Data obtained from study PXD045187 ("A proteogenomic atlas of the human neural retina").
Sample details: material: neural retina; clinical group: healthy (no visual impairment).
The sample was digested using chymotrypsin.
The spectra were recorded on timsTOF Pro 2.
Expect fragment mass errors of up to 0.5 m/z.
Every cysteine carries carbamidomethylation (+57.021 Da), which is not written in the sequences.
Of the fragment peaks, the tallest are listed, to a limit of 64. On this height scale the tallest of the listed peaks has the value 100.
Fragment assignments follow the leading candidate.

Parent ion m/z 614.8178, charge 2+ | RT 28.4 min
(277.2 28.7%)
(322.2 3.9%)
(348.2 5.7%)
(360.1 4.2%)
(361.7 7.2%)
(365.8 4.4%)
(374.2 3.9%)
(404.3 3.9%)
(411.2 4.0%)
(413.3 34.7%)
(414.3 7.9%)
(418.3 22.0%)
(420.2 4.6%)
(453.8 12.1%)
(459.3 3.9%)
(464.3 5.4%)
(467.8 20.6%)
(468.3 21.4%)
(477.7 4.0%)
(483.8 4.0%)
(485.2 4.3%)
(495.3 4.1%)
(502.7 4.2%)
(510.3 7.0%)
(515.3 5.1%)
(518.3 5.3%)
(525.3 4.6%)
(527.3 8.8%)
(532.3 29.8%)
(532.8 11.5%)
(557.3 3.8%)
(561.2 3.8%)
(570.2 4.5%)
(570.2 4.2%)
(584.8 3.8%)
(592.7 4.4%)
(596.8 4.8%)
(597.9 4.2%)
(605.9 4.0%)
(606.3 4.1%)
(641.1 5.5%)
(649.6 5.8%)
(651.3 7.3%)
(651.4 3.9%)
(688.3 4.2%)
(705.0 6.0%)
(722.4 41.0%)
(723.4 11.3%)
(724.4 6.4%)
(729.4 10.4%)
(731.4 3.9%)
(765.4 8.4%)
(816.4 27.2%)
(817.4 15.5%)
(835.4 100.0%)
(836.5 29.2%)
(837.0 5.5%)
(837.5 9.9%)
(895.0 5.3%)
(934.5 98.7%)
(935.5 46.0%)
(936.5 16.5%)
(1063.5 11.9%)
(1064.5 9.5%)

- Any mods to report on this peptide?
  No.

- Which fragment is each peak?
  {"b7": 835.4, "b8": 934.5, "b8 13C": 935.5, "b6": 722.4, "b3": 413.3, "b9²⁺": 532.3, "b7 13C": 836.5, "y2-H2O": 277.2, "y7": 816.4, "b7²⁺": 418.3, "b8²⁺": 467.8, "b9": 1063.5, "b6 13C": 723.4, "b9 13C": 1064.5, "b3 13C": 414.3, "b4": 510.3, "parent-H2O²⁺": 605.9}

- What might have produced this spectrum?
  RQQPPDLVEF
ID confidence: confident
Could also be: none

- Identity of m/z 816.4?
  The peak at m/z 816.4 is assigned to y7, which represents the last 7 residues (PPDLVEF), charge 1+.

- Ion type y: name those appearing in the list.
  y7.

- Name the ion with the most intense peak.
  The peak at m/z 835.4 belongs to b7, i.e. the first 7 residues (RQQPPDL), charge 1+.

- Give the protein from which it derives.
  cAMP-dependent protein kinase type II-alpha regulatory subunit (PRKAR2A, P13861), residues 23 to 32.